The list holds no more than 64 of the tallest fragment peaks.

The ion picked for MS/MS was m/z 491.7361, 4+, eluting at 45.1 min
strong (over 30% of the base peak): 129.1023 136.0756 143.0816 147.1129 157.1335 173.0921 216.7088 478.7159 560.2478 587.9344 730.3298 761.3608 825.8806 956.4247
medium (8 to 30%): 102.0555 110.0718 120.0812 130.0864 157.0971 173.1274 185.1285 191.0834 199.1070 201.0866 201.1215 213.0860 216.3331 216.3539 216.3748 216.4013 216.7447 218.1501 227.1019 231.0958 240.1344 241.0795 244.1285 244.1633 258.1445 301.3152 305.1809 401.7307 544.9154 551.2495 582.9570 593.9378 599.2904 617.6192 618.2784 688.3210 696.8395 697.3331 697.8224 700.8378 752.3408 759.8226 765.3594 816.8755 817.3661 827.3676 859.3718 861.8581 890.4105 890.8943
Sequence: LAEEESCREDVTRVCPK 99%
Modifications: none
Formula: C79H134N24O30S2
Theoretical neutral mass: 1962.9139 Da
Matched intensity: 33%
Backbone bonds with an ion: 8 of 16
From protein: Golgi apparatus protein 1 (Glg1, Q61543)
Position in protein: 108-124
Peak labels: 102.0555 -> immonium E, 129.1023 -> y1-H2O+, 130.0864 -> y1-NH3+, 147.1129 -> y1+, 157.1335 -> a2+, 185.1285 -> b2+, 244.1633 -> y2+, 401.7307 -> y7++, 593.9378 -> y15+++, 617.6192 -> y16+++, 688.3210 -> y12-NH3++, 696.8395 -> y12++, 761.3608 -> y13++, 816.8755 -> y14-H2O++, 817.3661 -> y14-NH3++, 825.8806 -> y14++, 890.4105 -> y15++

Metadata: The biological material was derived from Mus musculus. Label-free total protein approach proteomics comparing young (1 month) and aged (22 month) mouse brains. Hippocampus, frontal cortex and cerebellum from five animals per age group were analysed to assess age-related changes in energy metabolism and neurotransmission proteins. Sample details: strain: C57BL/10J; extract: SDS lysate, MED FASP LysC and trypsin digest. Digestion was done with trypsin. Spectra were recorded on Q Exactive HF using HCD fragmentation.